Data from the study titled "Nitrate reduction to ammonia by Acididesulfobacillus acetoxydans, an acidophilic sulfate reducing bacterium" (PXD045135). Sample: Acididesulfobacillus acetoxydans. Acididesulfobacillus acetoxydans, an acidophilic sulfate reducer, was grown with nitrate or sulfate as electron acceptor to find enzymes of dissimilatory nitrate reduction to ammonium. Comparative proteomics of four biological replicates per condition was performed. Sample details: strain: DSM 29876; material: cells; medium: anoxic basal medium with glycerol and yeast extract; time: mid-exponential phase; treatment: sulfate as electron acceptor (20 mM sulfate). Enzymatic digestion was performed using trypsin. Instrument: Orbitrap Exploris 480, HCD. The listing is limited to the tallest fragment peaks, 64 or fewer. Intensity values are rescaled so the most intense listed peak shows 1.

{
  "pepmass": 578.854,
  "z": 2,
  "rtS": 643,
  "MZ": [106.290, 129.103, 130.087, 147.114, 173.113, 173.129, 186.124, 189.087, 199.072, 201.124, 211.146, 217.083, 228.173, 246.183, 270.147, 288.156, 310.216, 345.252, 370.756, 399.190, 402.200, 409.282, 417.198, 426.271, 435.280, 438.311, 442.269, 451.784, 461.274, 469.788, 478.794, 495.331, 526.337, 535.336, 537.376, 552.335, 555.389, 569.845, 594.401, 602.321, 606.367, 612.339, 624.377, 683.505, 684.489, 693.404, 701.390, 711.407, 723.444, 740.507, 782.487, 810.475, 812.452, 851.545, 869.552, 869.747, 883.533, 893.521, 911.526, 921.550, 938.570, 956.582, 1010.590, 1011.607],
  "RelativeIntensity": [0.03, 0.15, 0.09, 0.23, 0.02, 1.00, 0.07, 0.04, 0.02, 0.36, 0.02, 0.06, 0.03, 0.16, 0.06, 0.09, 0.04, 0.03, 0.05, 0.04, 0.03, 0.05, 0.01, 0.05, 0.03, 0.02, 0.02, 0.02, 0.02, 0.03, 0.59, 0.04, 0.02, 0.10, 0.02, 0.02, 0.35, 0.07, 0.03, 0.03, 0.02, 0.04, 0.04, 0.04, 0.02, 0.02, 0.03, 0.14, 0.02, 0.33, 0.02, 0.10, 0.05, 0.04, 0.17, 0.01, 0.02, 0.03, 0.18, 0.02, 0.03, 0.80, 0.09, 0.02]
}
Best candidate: SLSEGKPLVVK
Conf.: high, 99%
Runners-up: none
Modifications: none; Molecular formula: C52H93N13O16; Theoretical neutral mass: 1155.6863 Da; Intensity explained: 88%; Cleavages seen: 8 of 10; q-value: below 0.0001; Protein match: Tyrosine--tRNA ligase (tyrS, A0A8S0XV30); Location: 88-98; Protein's organism: Acididesulfobacillus acetoxydans; Neutral mass: 1155.693 Da
Explained peaks:
m/z 173.13: a2
m/z 956.58: y9
m/z 478.79: y9^2+
m/z 201.12: b2
m/z 555.39: y5
m/z 740.51: y7
m/z 147.11: y1
m/z 911.53: b9
m/z 869.55: y8
m/z 246.18: y2
m/z 129.10: y1-18
m/z 535.34: y10^2+
m/z 130.09: y1-17
m/z 1010.59: b10
m/z 288.16: b3
m/z 186.12: internal GK
m/z 569.85: precursor-18^2+
m/z 217.08: internal SE
m/z 270.15: b3-18
m/z 426.27: y8-18^2+
m/z 409.28: internal PLVV
m/z 370.76: y7^2+
m/z 812.45: b8
m/z 189.09: internal SE-28
m/z 310.22: internal PLV
m/z 399.19: b4-18
m/z 851.55: y8-18
m/z 938.57: y9-18
m/z 602.32: b6
m/z 893.52: b9-18
m/z 469.79: y9-18^2+
m/z 402.20: internal SEGK
m/z 435.28: y8^2+
m/z 228.17: y2-18
m/z 345.25: y3
m/z 199.07: internal SE-18
m/z 211.15: internal PL
m/z 883.53: a9
m/z 438.31: internal KPLV
m/z 526.34: y10-18^2+
m/z 417.20: b4